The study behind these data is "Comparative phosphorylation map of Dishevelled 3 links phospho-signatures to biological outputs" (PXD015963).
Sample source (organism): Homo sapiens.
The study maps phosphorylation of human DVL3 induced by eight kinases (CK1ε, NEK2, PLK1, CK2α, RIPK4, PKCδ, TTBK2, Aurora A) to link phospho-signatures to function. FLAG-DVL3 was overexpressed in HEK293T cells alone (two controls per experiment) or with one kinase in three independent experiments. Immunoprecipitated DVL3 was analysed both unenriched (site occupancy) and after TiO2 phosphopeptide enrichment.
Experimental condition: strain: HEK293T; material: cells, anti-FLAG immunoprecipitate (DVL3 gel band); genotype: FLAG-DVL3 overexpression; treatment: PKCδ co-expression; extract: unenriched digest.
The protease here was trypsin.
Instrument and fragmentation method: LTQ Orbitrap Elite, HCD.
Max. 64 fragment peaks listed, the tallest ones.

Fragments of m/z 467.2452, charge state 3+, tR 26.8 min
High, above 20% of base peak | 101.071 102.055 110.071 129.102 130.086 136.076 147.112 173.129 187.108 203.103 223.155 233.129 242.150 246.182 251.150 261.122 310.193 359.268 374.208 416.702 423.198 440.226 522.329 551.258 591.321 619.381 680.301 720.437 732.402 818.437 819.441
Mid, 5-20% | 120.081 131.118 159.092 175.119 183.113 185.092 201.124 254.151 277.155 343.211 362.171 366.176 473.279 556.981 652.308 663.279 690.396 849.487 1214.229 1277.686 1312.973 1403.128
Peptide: HLDGQETPYLVK [99%]
Precursor error: -0.4 ppm | Share of listed intensity explained: 66% | Bond coverage: 10 of 11 | Organism: Homo sapiens | Neutral mass: 1398.714 Da
What each peak is: 101.07 Q immonium, 102.06 E immonium, 110.07 H immonium, 129.10 y1-H2O, 130.09 y1-NH3, 136.08 Y immonium, 147.11 y1, 223.16 a2, 233.13 internal PY-CO, 246.18 y2, 251.15 b2, 261.12 internal PY, 277.16 internal YL, 310.19 y5^2+, 359.27 y3, 362.17 internal TPY, 366.18 b3, 374.21 internal PYL, 423.20 b4, 473.28 internal PYLV, 522.33 y4, 551.26 b5, 619.38 y5, 652.31 a6, 663.28 b6-NH3, 680.30 b6, 720.44 y6, 849.49 y7